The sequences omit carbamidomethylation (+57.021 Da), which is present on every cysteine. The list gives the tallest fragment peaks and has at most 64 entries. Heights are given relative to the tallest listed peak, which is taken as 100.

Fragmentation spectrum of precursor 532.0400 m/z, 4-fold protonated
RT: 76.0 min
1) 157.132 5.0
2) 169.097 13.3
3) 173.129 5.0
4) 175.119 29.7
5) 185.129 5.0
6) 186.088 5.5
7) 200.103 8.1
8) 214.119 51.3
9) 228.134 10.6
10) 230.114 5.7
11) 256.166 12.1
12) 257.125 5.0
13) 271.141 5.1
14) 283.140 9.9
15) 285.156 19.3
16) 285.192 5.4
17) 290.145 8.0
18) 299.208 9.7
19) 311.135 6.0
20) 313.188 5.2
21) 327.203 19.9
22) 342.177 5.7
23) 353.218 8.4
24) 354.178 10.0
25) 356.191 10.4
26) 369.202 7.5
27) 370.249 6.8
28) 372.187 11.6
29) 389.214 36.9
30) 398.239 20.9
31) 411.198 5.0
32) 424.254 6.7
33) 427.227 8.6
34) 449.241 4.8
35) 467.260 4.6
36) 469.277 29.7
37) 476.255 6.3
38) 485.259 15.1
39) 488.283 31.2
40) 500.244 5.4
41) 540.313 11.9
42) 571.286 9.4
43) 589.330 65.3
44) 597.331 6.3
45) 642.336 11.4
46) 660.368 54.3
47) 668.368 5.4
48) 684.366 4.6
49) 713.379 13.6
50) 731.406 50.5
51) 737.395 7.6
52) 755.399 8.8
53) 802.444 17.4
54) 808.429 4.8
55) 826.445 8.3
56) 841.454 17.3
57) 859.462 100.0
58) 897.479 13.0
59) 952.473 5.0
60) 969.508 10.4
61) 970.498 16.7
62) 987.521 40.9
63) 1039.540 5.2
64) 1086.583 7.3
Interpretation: AAALAAAQSAAAAVQGAAATVVDR
Confidence: very strong, 99%
Mods: none
Elemental formula: C89H153N29O31
Calculated mass: 2124.1287 Da
Explained intensity: 83%
From protein: tRNA-binding domain-containing protein (SMACR_01042, A0A8S8ZTN3)
Residues: 136-159
Taxon: Sordaria macrospora
Residues whose order the peaks leave open: none
Fragment matches: 859.46 -> y(9), 589.33 -> y(5), 660.37 -> y(6), 214.12 -> b(3), 731.41 -> y(7), 987.52 -> y(10), 389.21 -> y(3), 488.28 -> y(4), 469.28 -> b(6), 175.12 -> y(1), 398.24 -> b(5), 327.20 -> b(4), 285.16 -> VQG internal, 802.44 -> y(8), 841.45 -> y(9)-H2O, 970.50 -> y(10)-NH3, 485.26 -> y(10)-H2O++, 897.48 -> b(11), 256.17 -> AAL internal, 540.31 -> b(7), 372.19 -> y(3)-NH3, 228.13 -> VQ internal, 969.51 -> y(10)-H2O, 356.19 -> AVQG internal, 299.21 -> a(4), 755.40 -> b(9), 826.45 -> b(10), 200.10 -> AQ internal, 290.15 -> y(2), 737.40 -> b(9)-H2O, 1086.58 -> y(11), 342.18 -> AAAQ internal, 230.11 -> SAA internal, 186.09 -> QG internal, 668.37 -> b(8), 313.19 -> AAAV internal, 271.14 -> AAQ internal, 185.13 -> AL internal, 257.13 -> QGA internal, 157.13 -> AL-CO internal, 808.43 -> b(10)-H2O

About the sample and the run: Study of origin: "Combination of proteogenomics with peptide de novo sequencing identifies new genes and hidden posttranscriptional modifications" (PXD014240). Source organism: Sordaria macrospora. Conditions of this sample: strain: R19027 (wild type); genotype: wild type; genome: PRJNA391581; material: mycelium; time: 7 days; medium: BMM liquid medium; method: trypsin digestion, pH 8. Digestion: trypsin.